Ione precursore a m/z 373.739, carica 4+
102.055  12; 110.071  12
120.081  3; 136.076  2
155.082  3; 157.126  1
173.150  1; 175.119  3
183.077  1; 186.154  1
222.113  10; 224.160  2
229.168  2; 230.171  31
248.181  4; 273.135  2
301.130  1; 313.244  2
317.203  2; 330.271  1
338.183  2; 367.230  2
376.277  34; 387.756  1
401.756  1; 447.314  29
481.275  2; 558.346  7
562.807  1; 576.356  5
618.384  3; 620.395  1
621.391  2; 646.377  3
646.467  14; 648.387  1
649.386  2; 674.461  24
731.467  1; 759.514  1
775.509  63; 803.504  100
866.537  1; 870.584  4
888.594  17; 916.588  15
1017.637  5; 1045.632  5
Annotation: 102.055 is Imm-E, 224.160 is y2++, 230.171 is whole tag, 317.203 is b1, 376.277 is y1, 447.314 is y2, 558.346 is y3-H2O, 576.356 is y3, 646.467 is a2, 674.461 is b2, 775.509 is a3, 803.504 is b3, 888.594 is a4, 916.588 is b4, 1017.637 is a5, 1045.632 is b5
Sequence: (tmt)-SK(tmt)EIEAK(tmt) - moderate; or (tmt)-SK(tmt)ELEAK(tmt) - very weak

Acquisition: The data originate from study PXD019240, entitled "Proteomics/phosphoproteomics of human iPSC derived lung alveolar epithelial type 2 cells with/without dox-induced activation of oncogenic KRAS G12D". Sample from Homo sapiens. The protease here was trypsin. MS/MS acquired on Q Exactive HF-X. Fragments with a clear isotope pattern were recalculated as singly charged ions.